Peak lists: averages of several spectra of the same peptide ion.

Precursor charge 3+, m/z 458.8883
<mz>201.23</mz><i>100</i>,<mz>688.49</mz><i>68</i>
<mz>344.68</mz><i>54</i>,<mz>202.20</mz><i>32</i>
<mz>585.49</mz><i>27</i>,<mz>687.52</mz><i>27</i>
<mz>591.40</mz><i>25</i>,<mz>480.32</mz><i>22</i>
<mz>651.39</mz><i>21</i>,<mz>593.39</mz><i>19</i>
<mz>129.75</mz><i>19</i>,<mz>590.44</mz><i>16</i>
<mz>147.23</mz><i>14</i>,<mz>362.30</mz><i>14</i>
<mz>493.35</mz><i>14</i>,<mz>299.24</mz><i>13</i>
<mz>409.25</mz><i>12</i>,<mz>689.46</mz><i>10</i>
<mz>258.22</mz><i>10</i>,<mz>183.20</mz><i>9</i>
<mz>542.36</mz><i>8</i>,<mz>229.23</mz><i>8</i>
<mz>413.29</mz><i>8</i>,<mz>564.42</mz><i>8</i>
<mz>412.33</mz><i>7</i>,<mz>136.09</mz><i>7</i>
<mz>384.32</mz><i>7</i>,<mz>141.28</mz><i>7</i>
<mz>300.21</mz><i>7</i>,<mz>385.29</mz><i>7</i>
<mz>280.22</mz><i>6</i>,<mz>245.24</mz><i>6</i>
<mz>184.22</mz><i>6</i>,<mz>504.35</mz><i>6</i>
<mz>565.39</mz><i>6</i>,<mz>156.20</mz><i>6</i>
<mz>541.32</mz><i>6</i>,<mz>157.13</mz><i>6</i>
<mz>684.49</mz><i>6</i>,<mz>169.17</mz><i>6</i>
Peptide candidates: {"AAHEALMSAMSQK": "99%"}
Modified residues: none; Elemental formula: C56H95N17O19S2; Calculated mass: 1373.6432 Da; Explained intensity: 21%
What each peak is: 147.23 (y_1) | 258.22 (y_2-17) | 280.22 (b_3) | 362.30 (y_3) | 409.25 (b_4) | 480.32 (b_5) | 493.35 (y_4) | 564.42 (y_5) | 593.39 (b_6) | 651.39 (y_6)

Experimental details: The sample is from Zea mays. Which fragmentation method? HCD. Fragment tolerance: 0.5 m/z.